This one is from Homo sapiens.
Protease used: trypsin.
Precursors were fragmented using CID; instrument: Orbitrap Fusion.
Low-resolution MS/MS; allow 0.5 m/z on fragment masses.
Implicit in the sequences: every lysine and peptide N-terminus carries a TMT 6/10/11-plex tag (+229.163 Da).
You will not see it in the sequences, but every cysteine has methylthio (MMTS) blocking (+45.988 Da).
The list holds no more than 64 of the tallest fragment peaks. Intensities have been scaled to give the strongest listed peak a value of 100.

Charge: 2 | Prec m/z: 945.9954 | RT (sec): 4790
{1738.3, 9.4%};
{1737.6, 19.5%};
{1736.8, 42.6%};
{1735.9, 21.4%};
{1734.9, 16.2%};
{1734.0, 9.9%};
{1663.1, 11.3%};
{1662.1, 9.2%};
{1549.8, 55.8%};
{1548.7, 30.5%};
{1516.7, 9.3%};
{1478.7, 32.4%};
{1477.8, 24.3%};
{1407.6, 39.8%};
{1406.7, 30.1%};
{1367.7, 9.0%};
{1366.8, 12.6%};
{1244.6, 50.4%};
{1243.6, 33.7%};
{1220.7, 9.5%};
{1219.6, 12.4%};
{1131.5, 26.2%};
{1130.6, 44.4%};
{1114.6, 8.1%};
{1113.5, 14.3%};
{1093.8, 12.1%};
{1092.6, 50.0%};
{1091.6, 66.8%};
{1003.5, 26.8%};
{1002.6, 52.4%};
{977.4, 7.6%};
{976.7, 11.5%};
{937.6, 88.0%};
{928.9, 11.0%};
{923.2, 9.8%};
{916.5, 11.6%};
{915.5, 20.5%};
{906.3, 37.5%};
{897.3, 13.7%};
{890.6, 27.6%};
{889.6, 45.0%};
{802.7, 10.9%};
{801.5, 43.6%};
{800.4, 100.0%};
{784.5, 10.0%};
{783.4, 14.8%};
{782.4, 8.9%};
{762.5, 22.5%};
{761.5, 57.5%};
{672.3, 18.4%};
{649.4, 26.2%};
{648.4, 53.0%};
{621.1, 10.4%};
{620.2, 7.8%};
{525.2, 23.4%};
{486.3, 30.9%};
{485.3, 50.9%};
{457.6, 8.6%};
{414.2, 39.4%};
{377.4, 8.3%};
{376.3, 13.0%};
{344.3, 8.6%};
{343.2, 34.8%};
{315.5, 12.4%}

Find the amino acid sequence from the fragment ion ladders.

The precursor m/z of 945.9954 at charge 2+ translates to a neutral mass of 1889.976 Da.

Series: y; read from: C-terminus; start: water plus a proton (19.018):
y1 376.3: +357.3 = K(+229.16)
y2 525.2: +148.9 = C(+45.99)
y3 672.3: +147.1 = F
y4 800.4: +128.1 = Q
y5 915.5: +115.1 = D
y6 1002.6: +87.1 = S
y7 1130.6: +128.0 = Q
y8 1243.6: +113.0 = L/I
y9 1406.7: +163.1 = Y
y10 1477.8: +71.1 = A
y11 1548.7: +70.9 = A
Remaining mass between the last y ion and MH+: 342.3 = L/I with the terminal +229.16

Starting from a proton (1.007), the b series reads from the N-terminus:
b1 343.2: +342.2 = L/I with the terminal +229.16
b2 414.2: +71.0 = A
b3 485.3: +71.1 = A
b4 648.4: +163.1 = Y
b5 761.5: +113.1 = L/I
b6 889.6: +128.1 = Q
b7 976.7: +87.1 = S
b8 1091.6: +114.9 = D
b9 1219.6: +128.0 = Q
b10 1366.8: +147.2 = F
From the last b ion to the whole peptide (MH+ - H2O): 506.2 = perhaps C(+45.99) + K(+229.16) (order unknown)

The peptide that matches is IAAYLQSDQFCK, with a calculated mass of 1889.979 Da. The masses do not tell L from I, so that choice is not read from the ladders.

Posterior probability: 99%
Fragment ions:
- b1, 343.2
- y1, 376.3
- b2, 414.2
- b3, 485.3
- y2, 525.2
- a4, 620.2
- b4, 648.4
- b4 M+1, 649.4
- y3, 672.3
- b5, 761.5
- b5 M+1, 762.5
- y4-H2O, 782.4
- y4-NH3, 783.4
- y4, 800.4
- y4 M+1, 801.5
- b6, 889.6
- b6 M+1, 890.6
- y5-H2O, 897.3
- y5, 915.5
- y5 M+1, 916.5
- b7, 976.7
- y6, 1002.6
- y6 M+1, 1003.5
- b8, 1091.6
- b8 M+1, 1092.6
- y7-NH3, 1113.5
- y7-NH3 M+1, 1114.6
- y7, 1130.6
- y7 M+1, 1131.5
- b9, 1219.6
- b9 M+1, 1220.7
- y8, 1243.6
- b10, 1366.8
- b10 M+1, 1367.7
- y9, 1406.7
- y10, 1477.8
- y11, 1548.7